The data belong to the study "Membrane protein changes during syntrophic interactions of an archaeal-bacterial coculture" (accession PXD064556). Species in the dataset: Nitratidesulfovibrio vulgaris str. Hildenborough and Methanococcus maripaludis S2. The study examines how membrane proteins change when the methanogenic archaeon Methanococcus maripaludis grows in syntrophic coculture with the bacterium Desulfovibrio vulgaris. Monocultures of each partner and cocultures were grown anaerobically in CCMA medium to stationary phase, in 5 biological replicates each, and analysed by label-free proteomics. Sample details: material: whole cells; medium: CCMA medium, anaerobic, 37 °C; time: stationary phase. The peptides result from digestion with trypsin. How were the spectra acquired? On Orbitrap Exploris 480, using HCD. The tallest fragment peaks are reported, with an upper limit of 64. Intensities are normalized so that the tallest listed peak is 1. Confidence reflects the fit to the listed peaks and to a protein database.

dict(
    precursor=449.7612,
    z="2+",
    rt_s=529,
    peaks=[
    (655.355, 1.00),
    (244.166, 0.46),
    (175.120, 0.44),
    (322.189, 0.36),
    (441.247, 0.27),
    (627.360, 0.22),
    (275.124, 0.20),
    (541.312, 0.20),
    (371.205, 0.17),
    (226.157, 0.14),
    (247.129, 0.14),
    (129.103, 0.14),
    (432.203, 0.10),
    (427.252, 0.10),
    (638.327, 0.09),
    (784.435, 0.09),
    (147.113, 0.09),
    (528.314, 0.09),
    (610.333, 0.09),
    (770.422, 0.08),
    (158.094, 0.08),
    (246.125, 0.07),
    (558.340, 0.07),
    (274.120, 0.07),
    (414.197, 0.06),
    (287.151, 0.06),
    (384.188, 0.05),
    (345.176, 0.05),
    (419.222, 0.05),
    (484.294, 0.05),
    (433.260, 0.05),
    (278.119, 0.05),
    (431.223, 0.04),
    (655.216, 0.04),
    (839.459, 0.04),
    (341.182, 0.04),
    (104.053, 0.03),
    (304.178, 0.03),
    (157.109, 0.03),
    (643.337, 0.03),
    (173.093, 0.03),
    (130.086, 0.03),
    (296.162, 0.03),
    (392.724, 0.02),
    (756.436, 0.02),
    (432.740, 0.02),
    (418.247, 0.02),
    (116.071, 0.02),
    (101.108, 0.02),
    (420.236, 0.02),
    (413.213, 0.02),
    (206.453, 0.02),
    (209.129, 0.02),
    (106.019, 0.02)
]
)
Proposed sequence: RVDLGNPK (0.99)
Modified residues: none
Calculated monoisotopic mass: 897.5032 Da
Intensity explained: 52%
Bonds covered: 6 of 7
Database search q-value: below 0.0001
Protein match: Thiazole synthase (thiG, Q72AA3)
Location: 53-60
Protein's organism: Nitratidesulfovibrio vulgaris
Marked peaks: imm K at 101.11, y1-H2O at 129.10, y1-NH3 at 130.09, y1 at 147.11, y2-H2O at 226.16, y2 at 244.17, y3-NH3 at 341.18, b3 at 371.21, p-NH3(2+) at 441.25, b4 at 484.29, y5 at 528.31, b5 at 541.31, a6 at 627.36, b6-NH3 at 638.33, y6 at 643.34, b6 at 655.36